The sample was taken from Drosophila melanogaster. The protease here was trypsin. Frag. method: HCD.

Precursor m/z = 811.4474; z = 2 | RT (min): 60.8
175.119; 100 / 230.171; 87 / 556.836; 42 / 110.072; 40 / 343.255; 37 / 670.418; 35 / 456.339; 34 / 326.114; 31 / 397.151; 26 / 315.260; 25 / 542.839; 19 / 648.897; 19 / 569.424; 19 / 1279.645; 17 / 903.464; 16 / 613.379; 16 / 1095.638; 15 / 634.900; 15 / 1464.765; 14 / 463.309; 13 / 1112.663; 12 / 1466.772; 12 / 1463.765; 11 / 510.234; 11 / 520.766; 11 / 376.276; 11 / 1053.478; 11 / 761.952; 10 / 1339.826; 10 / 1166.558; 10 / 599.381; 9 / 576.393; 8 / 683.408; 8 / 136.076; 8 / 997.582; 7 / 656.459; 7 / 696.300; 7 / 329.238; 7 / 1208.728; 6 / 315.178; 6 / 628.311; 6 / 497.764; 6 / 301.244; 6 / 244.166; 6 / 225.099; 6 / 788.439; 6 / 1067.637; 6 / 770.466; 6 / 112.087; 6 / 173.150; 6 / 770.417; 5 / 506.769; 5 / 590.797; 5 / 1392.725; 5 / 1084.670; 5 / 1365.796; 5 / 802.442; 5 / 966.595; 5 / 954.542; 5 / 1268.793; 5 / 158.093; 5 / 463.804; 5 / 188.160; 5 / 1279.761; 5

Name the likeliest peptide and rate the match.
1) (tmt)-ILISNRGEIAC(triox)R (confidence 0.90)

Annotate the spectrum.
y1 175.119 | y2 326.114 | y3 397.151 | y4 510.234 | y6 696.300 | y9 1053.478 | y10 1166.558 | y11 1279.645 | b1 343.255 | b2 456.339 | b3 569.424 | b4 656.459 | b6^2+ 463.804 | b8 1112.663 | b8^2+ 556.836 | b9^2+ 613.379 | b10^2+ 648.897 | y1-NH3 158.093 | b7-NH3 966.595 | b8-NH3 1095.638 | b9-NH3 1208.728 | b10-NH3 1279.761 | a1 315.260 | a8 1084.670 | parent-H2O^2+ 802.442 | imm R-NH3 112.087 | cleaved tag 230.171

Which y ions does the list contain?
y1, y2, y3, y4, y6, y9, y10 and y11.

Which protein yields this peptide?
GM14617p (Mccc1, Q9V9T5), residues 30 to 41.

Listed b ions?
b1, b2, b3, b4, b6, b8, b9 and b10.

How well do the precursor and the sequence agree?
Expected m/z 811.4483; deviation -1.1 ppm.